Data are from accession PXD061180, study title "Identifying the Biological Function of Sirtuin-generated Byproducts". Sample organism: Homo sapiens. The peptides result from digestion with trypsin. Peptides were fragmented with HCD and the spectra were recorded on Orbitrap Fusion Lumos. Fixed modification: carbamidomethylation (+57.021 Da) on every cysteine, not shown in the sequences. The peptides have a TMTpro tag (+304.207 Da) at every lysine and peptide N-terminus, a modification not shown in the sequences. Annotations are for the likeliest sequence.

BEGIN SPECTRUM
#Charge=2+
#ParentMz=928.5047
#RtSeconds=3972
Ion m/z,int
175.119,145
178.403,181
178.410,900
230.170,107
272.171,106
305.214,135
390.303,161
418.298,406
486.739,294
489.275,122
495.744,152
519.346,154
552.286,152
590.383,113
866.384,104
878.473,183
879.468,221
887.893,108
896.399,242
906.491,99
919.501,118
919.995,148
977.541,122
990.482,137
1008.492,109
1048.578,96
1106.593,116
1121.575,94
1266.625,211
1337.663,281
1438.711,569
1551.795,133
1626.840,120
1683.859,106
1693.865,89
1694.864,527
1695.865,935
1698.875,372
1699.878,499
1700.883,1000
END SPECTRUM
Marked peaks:
y1 +R	175.12
y4 +NLS	489.28
y8	879.47
y10 +QV	1106.59
y11 +C	1266.63
y12 +A	1337.66
y13 +T	1438.71
b1 +L	418.30
b2 +T	519.35
b3 +A	590.38
b5 +CQ	878.47
b6 +V	977.54
b7 +A	1048.58
a1	390.30
parent-H2O++	919.50
parent-NH3++	920.00
tag ion	305.21
Best match: LTACQVATAFNLSR
Chance of being right: 0.99
Calculated mass: 1854.9947 Da
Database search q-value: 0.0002
From protein: Probable bifunctional dTTP/UTP pyrophosphatase/methyltransferase protein (ASMTL, O95671)
Protein positions: 438-451